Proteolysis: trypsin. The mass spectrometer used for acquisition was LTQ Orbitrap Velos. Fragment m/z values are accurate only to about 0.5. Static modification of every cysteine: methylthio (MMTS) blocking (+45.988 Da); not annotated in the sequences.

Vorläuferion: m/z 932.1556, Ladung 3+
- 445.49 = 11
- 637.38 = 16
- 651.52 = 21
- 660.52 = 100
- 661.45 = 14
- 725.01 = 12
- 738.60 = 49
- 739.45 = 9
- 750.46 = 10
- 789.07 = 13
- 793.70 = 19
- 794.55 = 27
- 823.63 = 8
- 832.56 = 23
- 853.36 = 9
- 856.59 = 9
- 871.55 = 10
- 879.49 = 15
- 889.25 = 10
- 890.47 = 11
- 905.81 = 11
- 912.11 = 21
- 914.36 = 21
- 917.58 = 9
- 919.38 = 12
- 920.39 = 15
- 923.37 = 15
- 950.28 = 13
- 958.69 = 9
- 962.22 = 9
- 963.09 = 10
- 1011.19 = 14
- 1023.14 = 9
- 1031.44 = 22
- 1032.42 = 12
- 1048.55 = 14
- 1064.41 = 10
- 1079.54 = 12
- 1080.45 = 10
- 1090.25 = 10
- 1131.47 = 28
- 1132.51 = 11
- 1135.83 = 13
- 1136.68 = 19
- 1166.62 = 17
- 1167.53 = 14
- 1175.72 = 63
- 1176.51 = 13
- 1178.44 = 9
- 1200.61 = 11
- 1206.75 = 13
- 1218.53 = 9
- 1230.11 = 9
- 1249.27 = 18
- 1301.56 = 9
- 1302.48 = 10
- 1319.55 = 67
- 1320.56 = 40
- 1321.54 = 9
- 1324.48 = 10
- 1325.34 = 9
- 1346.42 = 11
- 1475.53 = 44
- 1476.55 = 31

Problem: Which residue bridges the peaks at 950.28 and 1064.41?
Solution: It works out to 114.13, which fits asparagine (N) (residue mass 114.04).

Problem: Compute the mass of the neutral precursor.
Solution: That works out to 2793.445 Da: (m/z − 1.00728) × 3.

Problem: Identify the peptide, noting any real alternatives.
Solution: ILAFPSNQFLSQEPGTNAEILEFTK (prob. 90%)

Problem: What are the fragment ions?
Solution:
| m/z | ion |
|---|---|
| 637.38 | y5+ |
| 660.52 | y12++ |
| 725.01 | y13++ |
| 738.60 | b13++ |
| 750.46 | y6+ |
| 789.07 | y14++ |
| 832.56 | y15++ |
| 853.36 | b8-H2O+ |
| 871.55 | b8+ |
| 879.49 | y7+ |
| 889.25 | y16++ |
| 950.28 | y8+ |
| 958.69 | b18++ |
| 1023.14 | b19++ |
| 1064.41 | y9+ |
| 1079.54 | b20++ |
| 1131.47 | b10+ |
| 1132.51 | b10+ M+1 |
| 1135.83 | b21++ |
| 1175.72 | y21++ |
| 1200.61 | b22++ or b11-H2O+ |
| 1218.53 | b11+ |
| 1249.27 | y22++ |
| 1319.55 | y12+ |
| 1320.56 | y12+ M+1 |
| 1324.48 | b24++ |
| 1346.42 | b12+ |
| 1475.53 | b13+ |
| 1476.55 | b13+ M+1 |

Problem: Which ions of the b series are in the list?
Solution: b8, b10, b11, b12, b13, b18, b19, b20, b21 and b24.

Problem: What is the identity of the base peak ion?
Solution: At m/z 660.52 the ion is y12++, which denotes the last 12 residues (PGTNAEILEFTK), charge 2+.

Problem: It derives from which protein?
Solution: Glutathione peroxidase (PHGPX2, A0A0U1XNR8), residues 88 to 112.

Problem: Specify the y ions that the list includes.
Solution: y5, y6, y7, y8, y9, y12, y13, y14, y15, y16, y21 and y22.